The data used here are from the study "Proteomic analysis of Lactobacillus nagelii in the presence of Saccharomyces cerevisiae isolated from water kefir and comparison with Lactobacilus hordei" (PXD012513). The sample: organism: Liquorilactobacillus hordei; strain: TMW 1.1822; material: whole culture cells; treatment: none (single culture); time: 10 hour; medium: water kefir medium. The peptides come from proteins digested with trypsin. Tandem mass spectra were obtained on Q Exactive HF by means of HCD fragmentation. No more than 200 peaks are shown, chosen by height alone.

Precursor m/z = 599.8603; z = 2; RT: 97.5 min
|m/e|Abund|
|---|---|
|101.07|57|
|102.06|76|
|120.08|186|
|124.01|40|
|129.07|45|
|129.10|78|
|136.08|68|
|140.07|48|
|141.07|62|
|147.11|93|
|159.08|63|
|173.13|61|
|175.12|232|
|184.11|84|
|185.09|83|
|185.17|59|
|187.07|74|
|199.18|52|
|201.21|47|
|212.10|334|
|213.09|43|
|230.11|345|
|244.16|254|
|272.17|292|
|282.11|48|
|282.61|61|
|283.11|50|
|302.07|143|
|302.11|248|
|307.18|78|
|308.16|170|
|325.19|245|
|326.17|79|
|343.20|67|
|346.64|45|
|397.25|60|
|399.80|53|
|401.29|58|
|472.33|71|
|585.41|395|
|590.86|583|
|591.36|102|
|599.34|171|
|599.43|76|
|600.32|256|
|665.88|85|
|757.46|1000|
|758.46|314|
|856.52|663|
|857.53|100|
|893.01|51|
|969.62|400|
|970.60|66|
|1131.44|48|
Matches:
* QTIVGDIALLR (0.99)
Modified residues: none
Chemical formula: C53H95N15O16
Calculated mass: 1197.7081 Da
Mass error: -1.7 ppm
Explained intensity: 59%
Cleavages seen: 7 of 10
Order not shown by the fragments: Q1-T2, G5-D6
Annotation:
a(1)	101.07
y(1)	175.12
b(2)-H2O	212.10
b(2)-NH3	213.09
b(2)	230.11
b(3)-H2O	325.19
b(3)-NH3	326.17
b(3)	343.20
y(3)	401.29
y(4)	472.33
y(5)	585.41
precursor-H2O++	590.86
precursor-H2O++ isotope	591.36
y(7)	757.46
y(7) isotope	758.46
y(8)	856.52
y(8) isotope	857.53
y(9)	969.62